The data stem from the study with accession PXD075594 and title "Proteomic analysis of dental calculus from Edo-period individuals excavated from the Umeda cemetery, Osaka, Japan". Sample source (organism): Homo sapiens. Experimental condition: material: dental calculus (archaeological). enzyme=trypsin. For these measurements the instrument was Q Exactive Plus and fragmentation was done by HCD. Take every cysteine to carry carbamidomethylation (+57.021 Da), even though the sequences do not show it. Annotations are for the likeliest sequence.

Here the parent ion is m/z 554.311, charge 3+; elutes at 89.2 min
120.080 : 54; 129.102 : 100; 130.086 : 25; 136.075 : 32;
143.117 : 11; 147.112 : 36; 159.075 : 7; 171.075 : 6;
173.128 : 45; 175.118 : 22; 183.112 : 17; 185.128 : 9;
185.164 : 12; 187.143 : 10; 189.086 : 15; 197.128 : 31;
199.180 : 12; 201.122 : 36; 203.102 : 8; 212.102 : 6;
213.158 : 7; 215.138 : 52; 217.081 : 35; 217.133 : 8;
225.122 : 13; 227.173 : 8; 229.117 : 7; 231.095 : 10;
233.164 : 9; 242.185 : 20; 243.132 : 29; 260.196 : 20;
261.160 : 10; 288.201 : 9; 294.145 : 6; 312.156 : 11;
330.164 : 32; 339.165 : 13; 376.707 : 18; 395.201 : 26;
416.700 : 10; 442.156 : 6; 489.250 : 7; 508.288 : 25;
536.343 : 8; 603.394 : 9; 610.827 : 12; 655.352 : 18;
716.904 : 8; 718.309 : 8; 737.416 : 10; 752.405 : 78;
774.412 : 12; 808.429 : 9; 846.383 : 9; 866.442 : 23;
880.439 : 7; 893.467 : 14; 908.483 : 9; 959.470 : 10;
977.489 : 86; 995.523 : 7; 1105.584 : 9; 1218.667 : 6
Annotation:
147.112 → y1 +K
260.196 → y2 +L
187.143 → y3^2 +L
536.343 → y4 +Y
880.439 → y7 +NDD
977.489 → y8 +P
489.250 → y8^2
1105.584 → y9 +K
1218.667 → y10 +L
774.412 → y13^2 +SEI
201.122 → b2 +IS
330.164 → b3 +E
129.102 → y1-H2O
130.086 → y1-NH3
242.185 → y2-H2O
959.470 → y8-H2O
183.112 → b2-H2O
312.156 → b3-H2O
173.128 → a2
442.156 → int. PNDD
136.075 → Imm-Y
Sequence: ISEILKPNDDYLLK, 0.99
Molecular formula: C76H125N17O24 | Calculated monoisotopic mass: 1659.9083 Da | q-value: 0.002 | Species: Homo sapiens | Termini: one end was not made by the enzyme